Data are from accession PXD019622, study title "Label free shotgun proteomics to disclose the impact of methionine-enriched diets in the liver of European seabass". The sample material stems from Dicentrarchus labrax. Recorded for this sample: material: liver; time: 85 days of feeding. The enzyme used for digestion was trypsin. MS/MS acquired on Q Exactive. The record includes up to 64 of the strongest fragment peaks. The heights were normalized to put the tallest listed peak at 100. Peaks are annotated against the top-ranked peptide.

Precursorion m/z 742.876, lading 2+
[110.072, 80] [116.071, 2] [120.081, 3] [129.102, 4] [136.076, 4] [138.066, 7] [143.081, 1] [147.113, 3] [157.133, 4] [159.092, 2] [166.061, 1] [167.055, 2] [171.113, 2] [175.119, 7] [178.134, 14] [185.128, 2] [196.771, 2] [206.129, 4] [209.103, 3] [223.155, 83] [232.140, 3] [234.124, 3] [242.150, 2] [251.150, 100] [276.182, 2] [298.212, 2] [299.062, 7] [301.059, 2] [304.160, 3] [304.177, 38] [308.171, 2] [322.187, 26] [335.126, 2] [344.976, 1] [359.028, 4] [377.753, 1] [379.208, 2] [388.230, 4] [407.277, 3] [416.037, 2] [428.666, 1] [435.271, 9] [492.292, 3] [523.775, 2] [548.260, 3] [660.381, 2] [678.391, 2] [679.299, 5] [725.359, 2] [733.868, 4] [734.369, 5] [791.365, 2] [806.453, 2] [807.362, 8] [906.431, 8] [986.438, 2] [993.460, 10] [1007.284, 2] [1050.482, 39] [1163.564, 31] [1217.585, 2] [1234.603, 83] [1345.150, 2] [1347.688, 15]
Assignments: 175.119 (y1 +R), 232.140 (y2 +G), 388.230 (y4 +GV), 548.260 (y5 +C[+57.0215]), 679.299 (y6 +M), 807.362 (y7 +Q), 906.431 (y8 +V), 993.460 (y9 +S), 1050.482 (y10 +G), 1163.564 (y11 +L), 1234.603 (y12 +A), 1347.688 (y13 +L), 251.150 (b2 +HL), 322.187 (b3 +A), 435.271 (b4 +L), 492.292 (b5 +G), 678.391 (b7 +SV), 806.453 (b8 +Q), 1217.585 (y12-NH3), 304.177 (b3-H2O), 660.381 (b7-H2O), 223.155 (a2), 407.277 (a4), 733.868 (p-H2O++), 734.369 (p-NH3++), 157.133 (int(LA-CO)), 171.113 (int(LG)), 185.128 (int(LA)), 242.150 (int(ALG)), 298.212 (int(LAL)), 110.072 (imm H)
Ranked matches:
1. HLALGSVQMC[+57.0215]GVGR	high, 99%
Modified residues: carbamidomethylation on C10; Calculated mass: 1483.7388 Da; Explained intensity: 86%; Bonds covered: 12 of 13; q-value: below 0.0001; Protein: Glycogen debranching enzyme (agla, A0A8C4DB78); Protein positions: 1047-1060; Protein's organism: Dicentrarchus labrax; Precursor neutral mass: 1483.737 Da; Stretches of unproven order: G11-V12